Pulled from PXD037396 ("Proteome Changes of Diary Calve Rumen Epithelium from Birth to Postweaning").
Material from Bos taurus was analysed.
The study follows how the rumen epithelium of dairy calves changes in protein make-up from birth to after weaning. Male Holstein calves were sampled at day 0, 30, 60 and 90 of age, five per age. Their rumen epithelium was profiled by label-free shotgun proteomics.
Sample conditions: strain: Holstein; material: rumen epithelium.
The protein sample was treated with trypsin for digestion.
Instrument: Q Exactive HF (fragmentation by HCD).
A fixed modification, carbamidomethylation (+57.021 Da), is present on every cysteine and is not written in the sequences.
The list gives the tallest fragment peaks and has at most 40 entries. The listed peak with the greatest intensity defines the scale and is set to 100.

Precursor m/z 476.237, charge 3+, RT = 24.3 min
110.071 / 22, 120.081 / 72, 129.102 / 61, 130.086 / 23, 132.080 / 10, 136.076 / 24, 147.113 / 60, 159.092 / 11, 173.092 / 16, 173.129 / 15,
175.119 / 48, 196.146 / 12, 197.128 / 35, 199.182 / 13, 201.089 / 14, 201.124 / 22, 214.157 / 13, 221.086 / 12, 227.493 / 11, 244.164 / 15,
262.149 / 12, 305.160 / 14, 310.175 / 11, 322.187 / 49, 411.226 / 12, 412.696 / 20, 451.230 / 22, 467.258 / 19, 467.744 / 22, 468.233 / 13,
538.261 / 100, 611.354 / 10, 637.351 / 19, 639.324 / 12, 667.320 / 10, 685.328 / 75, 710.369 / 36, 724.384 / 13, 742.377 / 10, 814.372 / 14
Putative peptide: LKENQEFSEFR
Match probability: 98%
Mods: none
Formula: C63H95N17O21
Monoisotopic mass: 1425.6888 Da
Source protein: Glioblastoma amplified sequence (NIPSNAP2, Q3SWX4)
Precursor neutral mass: 1425.689 Da
Stretches of unproven order: L1-Q5
Assigned peaks:
- y4+, 538.261
- y5+, 685.328
- Imm-F, 120.081
- y2+, 322.187
- y1+, 175.119
- y3+, 451.230
- b4-H2O+, 467.258
- y6+, 814.372
- y2-NH3+, 305.160
- y5-H2O+, 667.320
- b6+, 742.377